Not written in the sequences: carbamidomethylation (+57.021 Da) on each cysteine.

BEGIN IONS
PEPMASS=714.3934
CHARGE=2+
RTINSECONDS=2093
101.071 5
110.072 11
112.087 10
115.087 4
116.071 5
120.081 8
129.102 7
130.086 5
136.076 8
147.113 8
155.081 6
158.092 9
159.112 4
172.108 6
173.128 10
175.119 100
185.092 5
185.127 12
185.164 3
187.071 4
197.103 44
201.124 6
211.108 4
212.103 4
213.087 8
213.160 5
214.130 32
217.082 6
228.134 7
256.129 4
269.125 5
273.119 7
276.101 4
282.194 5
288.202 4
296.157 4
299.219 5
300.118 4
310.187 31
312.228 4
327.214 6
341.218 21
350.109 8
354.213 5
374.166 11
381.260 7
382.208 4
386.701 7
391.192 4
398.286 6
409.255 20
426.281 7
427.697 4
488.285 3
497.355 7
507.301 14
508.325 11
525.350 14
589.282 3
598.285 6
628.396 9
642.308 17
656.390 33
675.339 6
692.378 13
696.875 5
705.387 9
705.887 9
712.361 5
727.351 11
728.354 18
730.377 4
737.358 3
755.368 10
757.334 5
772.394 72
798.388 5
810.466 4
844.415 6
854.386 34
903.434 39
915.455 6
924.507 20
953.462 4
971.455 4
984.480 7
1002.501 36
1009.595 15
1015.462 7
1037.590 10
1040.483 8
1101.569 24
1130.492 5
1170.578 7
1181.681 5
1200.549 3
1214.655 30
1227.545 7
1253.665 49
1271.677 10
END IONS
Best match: GRIVVMPGGGITDR
Reliability: almost certain, 99%
Explained intensity: 64%; From protein: Copper homeostasis protein cutC homolog (CUTC, Q9NTM9); Organism: Homo sapiens; Measured neutral mass: 1426.772 Da
What each peak is: immonium R-NH3 at 112.087, int PG at 155.081, y(1)-NH3 at 158.092, y(1) at 175.119, int IV-CO at 185.164, b(2)-NH3 at 197.103, int PGG at 212.103, int IV at 213.160, b(2) at 214.130, int TD at 217.082, int GGI at 228.134, int PGGG at 269.125, y(2)-NH3 at 273.119, a(3) at 299.219, b(3)-NH3 at 310.187, int IVV at 312.228, b(3) at 327.214, y(3)-NH3 at 374.166, int PGGGI at 382.208, y(8)++ at 386.701, y(3) at 391.192, a(4) at 398.286, b(4)-NH3 at 409.255, b(4) at 426.281, a(5) at 497.355, b(5)-NH3 at 508.325, b(5) at 525.350, a(6) at 628.396, b(6) at 656.390, y(7) at 675.339, p-H2O++ at 705.387, p-H2O++ isotope at 705.887, y(8)-NH3 at 755.368, y(8) at 772.394, b(8) at 810.466, y(9) at 903.434, b(10) at 924.507, y(10) at 1002.501, a(11) at 1009.595, b(11) at 1037.590, y(11) at 1101.569, y(12) at 1214.655, b(13) at 1253.665

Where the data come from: Taxon: Homo sapiens. The sample: strain: HEK293; material: cells; extract: total proteome; method: SILAC labelling; fraction: 08. The protease used was trypsin. The technique used to fragment the peptides was HCD.